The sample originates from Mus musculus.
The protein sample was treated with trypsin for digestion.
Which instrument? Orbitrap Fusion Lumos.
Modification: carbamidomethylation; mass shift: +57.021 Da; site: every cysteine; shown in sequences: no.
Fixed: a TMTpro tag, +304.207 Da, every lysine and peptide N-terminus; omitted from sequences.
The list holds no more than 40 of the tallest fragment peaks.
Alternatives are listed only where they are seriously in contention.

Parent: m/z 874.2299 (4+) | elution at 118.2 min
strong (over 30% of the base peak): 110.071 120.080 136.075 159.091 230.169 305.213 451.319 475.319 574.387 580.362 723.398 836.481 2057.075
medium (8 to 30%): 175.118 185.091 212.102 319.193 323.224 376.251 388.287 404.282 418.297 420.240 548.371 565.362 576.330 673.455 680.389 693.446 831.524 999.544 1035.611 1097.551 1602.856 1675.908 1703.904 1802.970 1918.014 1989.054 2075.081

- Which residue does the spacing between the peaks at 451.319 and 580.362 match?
  The observed gap, 129.043, agrees with the residue mass of glutamate (E), 129.043.

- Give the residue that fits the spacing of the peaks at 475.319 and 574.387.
  Difference 99.068, in line with valine (V) (residue mass 99.068).

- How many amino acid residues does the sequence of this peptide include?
  Residues: 27.

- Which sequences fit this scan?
  AVVVTGFGPFGEHTVNASWIAVQELEK
Estimated probability: 0.99

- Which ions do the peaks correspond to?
  110.071 = immonium H | 120.080 = immonium F | 159.091 = immonium W | 305.213 = cleaved tag | 376.251 = b1 | 451.319 = y1 | 475.319 = b2 | 574.387 = b3 | 580.362 = y2 | 673.455 = b4 | 693.446 = y3 | 831.524 = b6 | 1035.611 = b8 | 1602.856 = b13 | 1675.908 = a14 | 1703.904 = b14 | 1802.970 = b15 | 2057.075 = b18-H2O | 2075.081 = b18